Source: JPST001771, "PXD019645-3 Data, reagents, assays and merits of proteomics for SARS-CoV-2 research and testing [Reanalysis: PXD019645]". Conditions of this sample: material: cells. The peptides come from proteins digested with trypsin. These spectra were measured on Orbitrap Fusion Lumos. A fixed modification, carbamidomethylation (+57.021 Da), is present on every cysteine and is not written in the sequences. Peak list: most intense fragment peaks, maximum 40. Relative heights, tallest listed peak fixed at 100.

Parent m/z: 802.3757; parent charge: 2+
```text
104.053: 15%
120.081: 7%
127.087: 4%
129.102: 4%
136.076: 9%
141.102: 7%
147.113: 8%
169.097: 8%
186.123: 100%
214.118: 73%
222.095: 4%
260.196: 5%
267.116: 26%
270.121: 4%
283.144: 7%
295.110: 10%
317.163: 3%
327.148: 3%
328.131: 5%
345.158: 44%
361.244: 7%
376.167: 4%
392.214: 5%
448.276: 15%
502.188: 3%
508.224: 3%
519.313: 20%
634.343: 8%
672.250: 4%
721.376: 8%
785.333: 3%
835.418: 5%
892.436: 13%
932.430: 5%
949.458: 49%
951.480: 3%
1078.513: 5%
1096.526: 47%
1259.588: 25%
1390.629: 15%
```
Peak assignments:
immonium M 104.053
immonium F 120.081
y(1)-H2O 129.102
immonium Y 136.076
y(1) 147.113
a(2) 186.123
b(2) 214.118
y(2) 260.196
internal MY-CO 267.116
internal MY 295.110
a(3) 317.163
b(3)-H2O 327.148
b(3)-NH3 328.131
b(3) 345.158
y(3) 361.244
y(4) 448.276
b(4) 508.224
y(5) 519.313
y(6) 634.343
y(7) 721.376
y(8) 835.418
y(9) 892.436
y(10)-NH3 932.430
y(10) 949.458
y(11)-H2O 1078.513
y(11) 1096.526
y(12) 1259.588
y(13) 1390.629
Candidate: NVMYFGGNSDASTIK
Confidence in the match: 0.99
Mods: none; Chemical formula: C69H106N18O24S; Calculated mass: 1602.7348 Da; Share of listed intensity explained: 91%; Bond coverage: 13 of 14; Measured neutral mass: 1602.737 Da; Residues whose order the peaks leave open: N1-V2